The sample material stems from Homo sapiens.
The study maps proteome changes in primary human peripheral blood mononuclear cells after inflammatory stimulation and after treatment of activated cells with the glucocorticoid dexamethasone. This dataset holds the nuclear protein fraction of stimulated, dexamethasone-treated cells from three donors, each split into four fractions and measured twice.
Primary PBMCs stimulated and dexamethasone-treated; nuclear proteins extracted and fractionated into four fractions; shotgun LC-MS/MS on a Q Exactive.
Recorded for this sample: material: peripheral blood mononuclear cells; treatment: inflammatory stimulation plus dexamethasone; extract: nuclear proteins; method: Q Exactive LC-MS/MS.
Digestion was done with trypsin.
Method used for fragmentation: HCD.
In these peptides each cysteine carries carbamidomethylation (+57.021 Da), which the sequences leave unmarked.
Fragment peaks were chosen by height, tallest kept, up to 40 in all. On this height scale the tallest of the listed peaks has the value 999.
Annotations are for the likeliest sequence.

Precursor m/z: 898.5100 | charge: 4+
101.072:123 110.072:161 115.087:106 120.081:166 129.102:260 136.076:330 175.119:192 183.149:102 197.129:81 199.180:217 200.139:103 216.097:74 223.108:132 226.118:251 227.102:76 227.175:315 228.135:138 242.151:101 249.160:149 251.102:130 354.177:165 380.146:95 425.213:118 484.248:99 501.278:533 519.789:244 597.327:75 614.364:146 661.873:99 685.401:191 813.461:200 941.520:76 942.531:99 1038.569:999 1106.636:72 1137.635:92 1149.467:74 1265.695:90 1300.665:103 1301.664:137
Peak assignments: [(175.119, "y1"), (501.278, "y4"), (614.364, "y5"), (685.401, "y6"), (813.461, "y7"), (941.520, "y8"), (1038.569, "y9"), (519.789, "y9^2"), (1137.635, "y10"), (1265.695, "y11"), (227.175, "b2"), (942.531, "b18^2"), (1106.636, "b21^2"), (484.248, "y4-17"), (199.180, "a2"), (197.129, "internal VP"), (200.139, "internal AK"), (216.097, "internal TN"), (226.118, "internal PQ"), (228.135, "internal VQ"), (242.151, "internal LQ"), (354.177, "internal PQQ"), (425.213, "internal PQQA"), (101.072, "Imm-Q"), (110.072, "Imm-H")]
Best hit: LLVQTSVQAKPGHVSPLQLTNIQVPQQALPTQR at M+1
Certainty: good
Also possible: none found
Modified residues: none
Molecular formula: C159H269N47O47
Theoretical neutral mass: 3589.0104 Da
Explained intensity: 71%
Bonds covered: 12 of 32
Organism: Homo sapiens
Measured neutral mass: 3590.011 Da (M+1 peak)
Residues the ladder does not order: V3-Q18, L19-N21, P30-Q32